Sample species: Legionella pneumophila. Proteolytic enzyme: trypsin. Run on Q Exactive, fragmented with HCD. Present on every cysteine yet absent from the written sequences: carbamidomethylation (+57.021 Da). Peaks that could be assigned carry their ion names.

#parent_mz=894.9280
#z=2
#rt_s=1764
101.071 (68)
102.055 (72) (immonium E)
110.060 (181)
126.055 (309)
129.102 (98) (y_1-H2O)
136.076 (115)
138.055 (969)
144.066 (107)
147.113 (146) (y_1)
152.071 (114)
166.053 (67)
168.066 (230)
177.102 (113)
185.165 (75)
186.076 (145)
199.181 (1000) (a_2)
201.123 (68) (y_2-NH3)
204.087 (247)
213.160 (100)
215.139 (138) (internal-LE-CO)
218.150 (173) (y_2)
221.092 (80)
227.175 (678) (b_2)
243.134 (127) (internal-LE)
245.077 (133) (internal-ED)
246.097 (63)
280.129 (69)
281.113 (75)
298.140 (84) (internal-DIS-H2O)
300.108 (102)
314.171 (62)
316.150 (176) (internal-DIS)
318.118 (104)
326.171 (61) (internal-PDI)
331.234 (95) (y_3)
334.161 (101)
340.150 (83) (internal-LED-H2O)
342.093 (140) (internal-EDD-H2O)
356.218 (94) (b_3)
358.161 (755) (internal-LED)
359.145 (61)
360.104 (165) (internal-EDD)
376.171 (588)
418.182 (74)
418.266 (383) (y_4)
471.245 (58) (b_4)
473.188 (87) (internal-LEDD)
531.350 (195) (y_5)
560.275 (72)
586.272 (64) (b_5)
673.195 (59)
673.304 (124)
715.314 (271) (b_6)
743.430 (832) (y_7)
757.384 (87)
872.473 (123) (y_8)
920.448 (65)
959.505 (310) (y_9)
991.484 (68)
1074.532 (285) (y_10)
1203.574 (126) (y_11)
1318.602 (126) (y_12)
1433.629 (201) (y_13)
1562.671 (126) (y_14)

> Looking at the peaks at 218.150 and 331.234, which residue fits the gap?
Gap 113.084: leucine or isoleucine (L/I), residue mass 113.084.

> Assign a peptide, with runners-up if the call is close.
LLEDDEDSEPDISLAK [99%]

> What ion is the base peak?
m/z 199.181 is identified as a_2, representing the first 2 residues (LL), charge 1+, minus CO.